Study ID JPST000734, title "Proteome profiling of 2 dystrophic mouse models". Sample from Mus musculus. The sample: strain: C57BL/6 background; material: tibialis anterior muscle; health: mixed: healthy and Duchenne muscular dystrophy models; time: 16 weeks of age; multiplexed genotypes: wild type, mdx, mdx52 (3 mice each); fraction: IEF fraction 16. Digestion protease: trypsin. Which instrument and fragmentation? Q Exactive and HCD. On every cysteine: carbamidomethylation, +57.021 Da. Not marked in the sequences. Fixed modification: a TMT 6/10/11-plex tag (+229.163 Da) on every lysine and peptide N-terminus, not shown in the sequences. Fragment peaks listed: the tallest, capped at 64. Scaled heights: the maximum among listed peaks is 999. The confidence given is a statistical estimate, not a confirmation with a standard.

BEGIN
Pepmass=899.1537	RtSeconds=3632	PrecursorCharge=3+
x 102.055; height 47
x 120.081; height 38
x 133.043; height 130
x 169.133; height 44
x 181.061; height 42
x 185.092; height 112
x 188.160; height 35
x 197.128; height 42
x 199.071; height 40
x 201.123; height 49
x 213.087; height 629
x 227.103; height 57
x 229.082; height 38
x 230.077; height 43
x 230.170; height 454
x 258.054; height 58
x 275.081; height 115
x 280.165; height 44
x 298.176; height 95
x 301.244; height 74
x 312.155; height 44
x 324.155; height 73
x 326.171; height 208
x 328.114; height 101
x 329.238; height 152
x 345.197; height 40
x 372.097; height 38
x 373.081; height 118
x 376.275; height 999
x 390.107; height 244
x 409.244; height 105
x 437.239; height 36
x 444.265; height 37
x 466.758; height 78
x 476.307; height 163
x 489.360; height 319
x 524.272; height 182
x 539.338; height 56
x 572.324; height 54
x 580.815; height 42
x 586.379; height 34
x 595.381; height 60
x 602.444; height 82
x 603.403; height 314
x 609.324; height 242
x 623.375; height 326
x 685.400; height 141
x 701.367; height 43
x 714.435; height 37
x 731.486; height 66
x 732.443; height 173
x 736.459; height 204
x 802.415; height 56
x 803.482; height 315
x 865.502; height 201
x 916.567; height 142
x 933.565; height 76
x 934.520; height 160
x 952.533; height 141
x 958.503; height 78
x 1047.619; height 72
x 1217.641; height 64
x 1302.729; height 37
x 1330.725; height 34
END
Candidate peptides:
1. VFFIESICNDPDIIAENIK | 99%
Modifications: only the fixed ones
Elemental formula: C117[13C]8H197N25[15N]2O36S
Error: +1.8 ppm
Explained intensity: 71%
Backbone bonds with an ion: 12 of 18
Precursor neutral mass: 2694.439 Da
Labelled peaks: E immonium 102.06; F immonium 120.08; C(cam) immonium 133.04; internal-DP-28 185.09; internal-SI 201.12; internal-DP 213.09; internal-ND 230.08; tag ion 230.17; internal-CN 275.08; a1 301.24; internal-PDI 326.17; internal-DPD 328.11; b1 329.24; y1 376.28; internal-CND 390.11; b2 476.31; y2 489.36; y3-17 586.38; a3 595.38; y3 603.40; b3 623.38; y4-18 714.44; y4 732.44; b4 736.46; y5 803.48; b5 865.50; y6 916.57; b6-18 934.52; b6 952.53